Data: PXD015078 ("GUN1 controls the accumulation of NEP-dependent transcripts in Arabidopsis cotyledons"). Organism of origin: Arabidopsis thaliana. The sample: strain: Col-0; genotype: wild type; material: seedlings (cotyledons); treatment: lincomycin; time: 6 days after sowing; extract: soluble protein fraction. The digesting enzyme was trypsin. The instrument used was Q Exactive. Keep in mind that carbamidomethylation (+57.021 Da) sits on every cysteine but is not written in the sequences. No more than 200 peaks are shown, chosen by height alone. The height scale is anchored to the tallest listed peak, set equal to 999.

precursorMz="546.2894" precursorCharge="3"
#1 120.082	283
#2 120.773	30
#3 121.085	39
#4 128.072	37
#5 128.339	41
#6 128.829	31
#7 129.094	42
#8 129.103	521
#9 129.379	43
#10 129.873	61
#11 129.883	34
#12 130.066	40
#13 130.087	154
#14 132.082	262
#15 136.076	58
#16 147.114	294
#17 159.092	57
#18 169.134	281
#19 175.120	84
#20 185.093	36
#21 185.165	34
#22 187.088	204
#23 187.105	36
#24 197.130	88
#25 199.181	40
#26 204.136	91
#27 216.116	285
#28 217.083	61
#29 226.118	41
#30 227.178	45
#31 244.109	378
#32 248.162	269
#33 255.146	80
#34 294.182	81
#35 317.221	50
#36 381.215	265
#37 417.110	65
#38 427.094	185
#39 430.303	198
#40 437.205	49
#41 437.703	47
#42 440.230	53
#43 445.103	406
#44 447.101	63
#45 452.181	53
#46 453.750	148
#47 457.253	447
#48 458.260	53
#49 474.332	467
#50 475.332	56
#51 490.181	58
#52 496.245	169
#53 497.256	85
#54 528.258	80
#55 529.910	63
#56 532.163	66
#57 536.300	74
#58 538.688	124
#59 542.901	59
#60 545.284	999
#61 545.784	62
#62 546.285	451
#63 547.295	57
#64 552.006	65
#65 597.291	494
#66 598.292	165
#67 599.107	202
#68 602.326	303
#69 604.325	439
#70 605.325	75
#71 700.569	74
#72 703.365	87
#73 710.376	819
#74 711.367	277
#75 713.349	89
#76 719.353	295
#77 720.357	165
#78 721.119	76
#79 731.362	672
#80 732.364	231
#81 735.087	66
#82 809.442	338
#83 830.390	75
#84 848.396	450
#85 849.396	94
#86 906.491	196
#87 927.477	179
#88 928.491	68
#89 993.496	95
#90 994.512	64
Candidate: KIGSTDEPVITDSFK
Confidence: very strong
Modified residues: none; Chemical formula: C72H117N17O26; Precursor neutral mass: 1635.846 Da; Residues the ladder does not order: K1-D6
Peak identities:
F immonium 120.08
F immonium isotope 121.09
y1-H2O 129.10
y1-NH3 130.09
y1 147.11
y2 294.18
y3 381.22
y8++ 453.75
y4 496.25
p+++ 546.29
y5 597.29
y5 isotope 598.29
b6 602.33
a7 703.37
y6 710.38
b7-H2O 713.35
b7 731.36
b7 isotope 732.36
y7 809.44
y8 906.49
b9 927.48